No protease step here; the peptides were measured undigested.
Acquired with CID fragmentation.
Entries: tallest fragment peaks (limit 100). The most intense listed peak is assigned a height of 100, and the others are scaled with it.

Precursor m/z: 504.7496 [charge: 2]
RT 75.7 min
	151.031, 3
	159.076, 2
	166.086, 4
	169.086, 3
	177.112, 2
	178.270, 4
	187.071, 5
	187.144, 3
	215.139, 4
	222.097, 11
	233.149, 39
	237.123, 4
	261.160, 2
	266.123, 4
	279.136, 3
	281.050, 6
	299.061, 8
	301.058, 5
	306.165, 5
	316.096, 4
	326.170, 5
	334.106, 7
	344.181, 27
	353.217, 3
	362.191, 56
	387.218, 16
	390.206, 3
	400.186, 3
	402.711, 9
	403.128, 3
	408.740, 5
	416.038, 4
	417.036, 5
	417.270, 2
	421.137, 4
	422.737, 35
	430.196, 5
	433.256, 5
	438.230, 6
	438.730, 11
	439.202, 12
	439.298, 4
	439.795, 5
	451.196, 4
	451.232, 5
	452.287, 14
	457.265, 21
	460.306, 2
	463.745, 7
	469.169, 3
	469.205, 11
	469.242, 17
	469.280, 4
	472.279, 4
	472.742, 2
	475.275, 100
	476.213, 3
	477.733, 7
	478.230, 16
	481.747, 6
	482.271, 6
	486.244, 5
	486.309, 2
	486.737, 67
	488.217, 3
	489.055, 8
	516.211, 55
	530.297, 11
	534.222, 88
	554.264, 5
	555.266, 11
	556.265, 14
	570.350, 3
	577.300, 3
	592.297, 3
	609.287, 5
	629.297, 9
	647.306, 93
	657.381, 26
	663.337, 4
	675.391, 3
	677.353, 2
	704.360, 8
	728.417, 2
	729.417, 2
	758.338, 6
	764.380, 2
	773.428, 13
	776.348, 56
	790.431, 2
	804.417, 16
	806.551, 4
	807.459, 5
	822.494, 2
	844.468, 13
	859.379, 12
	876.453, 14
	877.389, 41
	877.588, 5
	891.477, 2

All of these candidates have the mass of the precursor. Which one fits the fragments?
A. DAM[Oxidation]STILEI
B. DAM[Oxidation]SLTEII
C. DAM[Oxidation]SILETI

Candidate C, DAM[Oxidation]SILETI. Matches among the b and y ions: 5 for A, 7 for B and 11 for C.

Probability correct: 99%
Explained peaks: 159.076 = a2, 187.071 = b2, 215.139 = y2-H2O, 233.149 = y2, 316.096 = b3-H2O, 334.106 = b3, 344.181 = y3-H2O, 362.191 = y3, 403.128 = b4-H2O, 421.137 = b4, 457.265 = y4-H2O, 475.275 = y4, 516.211 = b5-H2O, 534.222 = b5, 570.350 = y5-H2O, 629.297 = b6-H2O, 647.306 = b6, 657.381 = y6-H2O, 675.391 = y6, 758.338 = b7-H2O, 776.348 = b7, 804.417 = y7-H2O, 859.379 = b8-H2O, 877.389 = b8